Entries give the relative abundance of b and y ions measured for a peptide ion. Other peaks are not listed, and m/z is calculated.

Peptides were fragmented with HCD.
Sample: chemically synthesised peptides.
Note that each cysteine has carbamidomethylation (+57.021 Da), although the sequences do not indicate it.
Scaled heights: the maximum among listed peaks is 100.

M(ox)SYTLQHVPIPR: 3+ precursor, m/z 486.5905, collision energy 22
175.119 1 y(1)
235.075 12 b(2)
241.658 4 y(4)^2
272.172 3 y(2)
291.192 2 y(5)^2
359.722 5 y(6)^2
385.256 1 y(3)
398.138 5 b(3)
423.751 4 y(7)^2
439.197 26 b(7)^2
480.293 12 y(8)^2
482.309 100 y(4)
488.731 21 b(8)^2
499.186 1 b(4)
530.817 25 y(9)^2
581.377 7 y(5)
612.348 39 y(10)^2
655.864 25 y(11)^2
718.436 4 y(6)
740.328 3 b(6)
877.387 4 b(7)

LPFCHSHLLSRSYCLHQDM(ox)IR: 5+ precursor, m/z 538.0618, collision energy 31
175.119 80 y(1)
211.144 34 b(2)
288.203 14 y(2)
408.195 13 y(6)^2
435.238 18 y(3)
440.200 12 b(7)^2
479.247 9 b(12)^3
550.265 36 y(4)
565.608 24 y(13)^3
603.303 57 y(14)^3
648.989 41 y(15)^3
670.326 12 b(16)^3
678.000 47 y(16)^3
678.324 100 y(5)
723.686 51 y(17)^3
777.030 80 y(18)^3
815.383 13 y(6)
826.053 24 y(19)^3
847.909 21 y(13)^2
879.914 27 b(14)^2
904.451 17 y(14)^2
928.467 14 y(7)
936.456 8 b(15)^2
972.980 12 y(15)^2

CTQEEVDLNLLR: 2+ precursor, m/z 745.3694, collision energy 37
175.119 49 y(1)
262.086 24 b(2)
288.203 12 y(2)
372.224 8 y(6)^2
390.144 17 b(3)
401.287 14 y(3)
515.330 23 y(4)
519.187 8 b(4)
628.414 100 y(5)
743.441 67 y(6)
842.509 58 y(7)
971.552 60 y(8)
1100.595 58 y(9)
1228.653 26 y(10)
1329.701 5 y(11)

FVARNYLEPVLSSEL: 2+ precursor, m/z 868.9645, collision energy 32
132.102 3 y(1)
247.144 4 b(2)
261.145 7 y(2)
348.177 7 y(3)
432.740 2 b(7)^2
435.209 5 y(4)
474.282 3 b(4)
497.261 6 b(8)^2
545.788 21 b(9)^2
548.293 6 y(5)
588.325 3 b(5)
595.322 11 b(10)^2
651.864 2 b(11)^2
695.380 1 b(12)^2
744.414 16 y(7)
751.389 6 b(6)
864.473 22 b(7)
873.456 1 y(8)
993.515 100 b(8)
1090.568 2 b(9)
1189.636 36 b(10)
1302.720 21 b(11)
1389.753 7 b(12)
1476.785 3 b(13)
1490.785 1 y(13)

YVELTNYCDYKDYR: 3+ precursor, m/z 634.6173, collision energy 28
175.119 4 y(1)
263.139 30 b(2)
338.182 18 y(2)
372.687 3 y(5)^2
392.182 11 b(3)
430.201 1 y(6)^2
453.209 8 y(3)
505.266 1 b(4)
510.216 3 y(7)^2
581.304 4 y(4)
591.748 9 y(8)^2
606.313 1 b(5)
648.769 17 y(9)^2
699.293 47 y(10)^2
744.367 8 y(5)
755.835 34 y(11)^2
820.357 100 y(12)^2
859.394 8 y(6)
869.891 13 y(13)^2
1019.425 11 y(7)
1182.488 7 y(8)
1296.531 5 y(9)
1397.579 3 y(10)

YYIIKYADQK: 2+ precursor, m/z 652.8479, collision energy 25
147.113 10 y(1)
275.171 100 y(2)
327.134 82 b(2)
376.701 1 y(6)^2
390.198 8 y(3)
433.243 3 y(7)^2
440.218 54 b(3)
461.235 10 y(4)
489.785 51 y(8)^2
553.302 15 b(4)
571.316 25 y(9)^2
624.299 43 y(5)
681.397 4 b(5)
752.394 48 y(6)
844.460 10 b(6)
865.478 62 y(7)
915.497 7 b(7)
978.562 52 y(8)
1030.524 100 b(8)
1141.625 3 y(9)
1158.583 7 b(9)

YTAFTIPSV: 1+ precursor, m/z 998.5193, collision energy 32
205.118 13 y(2)
265.118 28 b(2)
302.171 100 y(3)
336.155 29 b(3)
483.224 17 b(4)
584.271 27 b(5)
697.356 11 b(6)

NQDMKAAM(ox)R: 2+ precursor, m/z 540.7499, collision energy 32
175.119 30 y(1)
243.109 85 b(2)
296.665 5 y(5)^2
322.154 10 y(2)
358.136 71 b(3)
362.186 22 y(6)^2
393.191 30 y(3)
419.699 37 y(7)^2
464.229 82 y(4)
483.728 38 y(8)^2
489.176 5 b(4)
592.324 49 y(5)
688.308 5 b(6)
723.364 42 y(6)
838.391 100 y(7)

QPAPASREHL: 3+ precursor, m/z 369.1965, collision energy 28
132.102 29 y(1)
226.119 4 b(2)
269.161 11 y(2)
354.693 5 b(7)^2
356.690 13 y(6)^2
405.217 100 y(7)^2
440.735 21 y(8)^2
465.246 20 b(5)
487.744 6 b(9)^2
554.305 5 y(4)
641.337 39 y(5)
712.374 84 y(6)
809.426 26 y(7)

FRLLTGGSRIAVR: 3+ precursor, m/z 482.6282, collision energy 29
175.119 55 y(1)
274.187 5 y(2)
304.177 14 b(2)
345.224 21 y(3)
408.246 7 y(8)^2
417.261 7 b(3)
458.309 20 y(4)
458.770 17 y(9)^2
494.788 29 b(9)^2
515.312 31 y(10)^2
530.345 8 b(4)
551.330 6 b(10)^2
571.854 100 y(11)^2
586.849 19 b(11)^2
636.383 74 b(12)^2
688.414 8 b(6)
745.436 27 b(7)

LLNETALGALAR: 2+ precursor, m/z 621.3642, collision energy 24
175.119 8 y(1)
227.175 78 b(2)
246.156 7 y(2)
341.218 26 b(3)
359.240 17 y(3)
430.277 12 y(4)
470.261 22 b(4)
487.299 99 y(5)
508.280 31 y(10)^2
564.822 14 y(11)^2
571.309 12 b(5)
600.383 56 y(6)
642.346 15 b(6)
671.420 63 y(7)
755.430 11 b(7)
772.468 74 y(8)
883.488 8 b(9)
901.510 34 y(9)
1015.553 100 y(10)

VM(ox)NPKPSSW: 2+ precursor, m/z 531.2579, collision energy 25
205.097 30 y(1)
247.111 64 b(2)
292.129 16 y(2)
342.181 1 b(6)^2
361.154 31 b(3)
379.161 1 y(3)
385.697 1 b(7)^2
408.206 2 y(7)^2
429.213 4 b(8)^2
458.207 2 b(4)
476.214 24 y(4)
481.724 28 y(8)^2
586.302 6 b(5)
604.309 16 y(5)
683.354 3 b(6)
701.362 63 y(6)
770.387 10 b(7)
815.405 100 y(7)
857.419 27 b(8)
962.440 8 y(8)

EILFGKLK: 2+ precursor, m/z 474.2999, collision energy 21
147.113 12 y(1)
243.134 56 b(2)
260.197 5 y(2)
296.694 4 y(5)^2
353.237 32 y(6)^2
356.218 15 b(3)
388.292 2 y(3)
409.779 8 y(7)^2
445.313 43 y(4)
503.286 3 b(4)
592.382 68 y(5)
688.403 1 b(6)
705.466 100 y(6)
801.487 6 b(7)
818.550 1 y(7)

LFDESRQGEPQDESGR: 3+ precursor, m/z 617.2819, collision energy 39
175.119 25 y(1)
232.140 8 y(2)
261.160 12 b(2)
319.172 44 y(3)
376.187 6 b(3)
394.680 15 y(7)^2
448.215 82 y(4)
505.229 1 b(4)
563.242 47 y(5)
629.792 6 y(11)^2
673.308 54 y(12)^2
691.301 28 y(6)
737.829 43 y(13)^2
748.362 4 b(6)
788.353 100 y(7)
795.343 76 y(14)^2
868.877 38 y(15)^2
917.396 5 y(8)
933.442 4 b(8)
974.417 20 y(9)
1062.485 15 b(9)
1102.476 11 y(10)